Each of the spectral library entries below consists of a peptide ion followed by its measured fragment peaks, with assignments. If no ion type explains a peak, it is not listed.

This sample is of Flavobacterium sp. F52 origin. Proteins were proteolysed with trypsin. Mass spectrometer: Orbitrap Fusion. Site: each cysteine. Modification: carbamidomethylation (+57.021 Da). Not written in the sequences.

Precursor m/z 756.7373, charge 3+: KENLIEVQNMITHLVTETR
{506.251, 100} y4+; {892.479, 92} y15++; {605.324, 81} y5+;
{997.034, 75} b17++; {718.403, 64} y6+; {956.518, 59} y8+;
{600.819, 49} y10++; {855.459, 41} y7+; {762.910, 40} y13-NH3++;
{771.402, 38} y13++; {276.168, 37} y2+
Conf.: 0.99

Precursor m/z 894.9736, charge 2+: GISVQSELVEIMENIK
{876.451, 100} y7+; {339.202, 80} b4-H2O+; {975.518, 66} y8+;
{634.320, 58} y5+; {716.868, 46} y12++; {240.137, 45} b3-H2O+;
{485.270, 45} b5+; {814.427, 36} b8+; {374.238, 35} y3+;
{886.465, 34} precursor-NH3++; {707.859, 33} y12-H2O++; {503.285, 30} y4+;
{1217.644, 29} y10+; {885.960, 29} precursor-H2O++; {747.398, 23} y6+;
{683.334, 22} b7-H2O+; {1088.607, 20} y9+; {701.346, 19} b7+;
{486.255, 17} y4-NH3+; {572.300, 16} b6+; {357.212, 16} b4+;
{329.217, 16} a4+; {342.203, 15} internal-ELV; {913.495, 15} b9+;
{809.911, 14} y14++; {258.143, 14} b3+; {1304.679, 12} y11+;
{1024.531, 12} b10-H2O+
Conf.: 0.99